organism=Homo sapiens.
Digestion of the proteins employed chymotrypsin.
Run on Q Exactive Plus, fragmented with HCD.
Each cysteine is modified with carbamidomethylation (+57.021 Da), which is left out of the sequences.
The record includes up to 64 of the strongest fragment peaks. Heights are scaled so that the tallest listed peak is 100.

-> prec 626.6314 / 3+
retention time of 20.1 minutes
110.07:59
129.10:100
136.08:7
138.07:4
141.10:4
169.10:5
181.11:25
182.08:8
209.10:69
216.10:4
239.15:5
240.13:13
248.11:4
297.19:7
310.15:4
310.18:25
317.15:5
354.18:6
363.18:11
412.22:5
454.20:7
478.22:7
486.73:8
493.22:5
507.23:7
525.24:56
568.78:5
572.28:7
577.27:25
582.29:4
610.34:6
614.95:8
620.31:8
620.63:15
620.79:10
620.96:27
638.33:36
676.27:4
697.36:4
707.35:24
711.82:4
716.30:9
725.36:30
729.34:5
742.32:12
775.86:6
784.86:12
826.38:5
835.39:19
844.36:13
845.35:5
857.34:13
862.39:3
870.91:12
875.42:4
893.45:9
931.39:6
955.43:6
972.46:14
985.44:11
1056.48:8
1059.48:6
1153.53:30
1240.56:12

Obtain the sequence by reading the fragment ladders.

Precursor record: m/z 626.6314 | charge 3+ | neutral mass 1876.872 Da.

y series, reading in from the C-terminus, initial value water plus a proton (19.018):
y1 182.08: +163.06 = Y
y2 310.18: +128.10 = K
y 582.29: +272.11 = an unassigned stretch
y 742.32: +160.03 = C(+57.02)
y 857.34: +115.02 = D
y 985.44: +128.10 = K
y 1056.48: +71.04 = A
y 1153.53: +97.05 = P
y 1240.56: +87.03 = S
Beyond the last y ion, up to the whole peptide (MH+): 637.32 = an unassigned stretch

The b-ion series, read from the N-terminus, with a start of 1.007 (one proton):
b2 209.10: +208.09 = a gap consistent with A + H
b3 310.15: +101.05 = T
b5 454.20: +144.05 = a gap consistent with G + S
b6 525.24: +71.04 = A
b7 638.33: +113.09 = L/I
b8 725.36: +87.03 = S
b10 893.45: +168.09 = a gap consistent with A + P

What the steps support is [gap 208.09]T[gap 144.05]ALSPAKDC[gap 272.11]KY; they leave the rest open. Leu and Ile weigh the same, so both are written L.

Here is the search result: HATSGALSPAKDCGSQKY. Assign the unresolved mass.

208.09 Da is HA, whose residues add up to 208.096.
144.05 Da is SG, whose residues add up to 144.053.
272.11 Da is GSQ, whose residues add up to 272.112.
The whole peptide comes to 1876.874 Da, against 1876.872 measured.

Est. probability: 99%
Marked peaks:
| m/z | ion |
|---|---|
| 110.07 | imm(H) |
| 136.08 | imm(Y) |
| 141.10 | int(PA-CO) |
| 169.10 | int(PA) |
| 181.11 | a2 |
| 182.08 | y1 |
| 209.10 | b2 |
| 216.10 | int(SQ) |
| 297.19 | int(PAK) |
| 310.15 | b3 |
| 310.18 | y2 |
| 317.15 | int(ATSG) |
| 354.18 | b8-H2O++ |
| 363.18 | b8++ |
| 412.22 | int(PAKD) |
| 454.20 | b5 |
| 493.22 | y8++ |
| 507.23 | b6-H2O |
| 525.24 | b6 |
| 568.78 | b12++ |
| 577.27 | y10++ |
| 582.29 | y5 |
| 620.31 | b7-H2O |
| 620.63 | parent-H2O+++ |
| 620.79 | y11++ |
| 620.96 | parent-NH3+++ |
| 638.33 | b7 |
| 697.36 | a8 |
| 707.35 | b8-H2O |
| 711.82 | b15-H2O++ |
| 725.36 | b8 |
| 742.32 | y6 |
| 775.86 | b16-H2O++ |
| 784.86 | b16++ |
| 835.39 | y16++ |
| 857.34 | y7 |
| 862.39 | y17-NH3++ |
| 870.91 | y17++ |
| 893.45 | b10 |
| 985.44 | y8 |
| 1056.48 | y9 |
| 1153.53 | y10 |
| 1240.56 | y11 |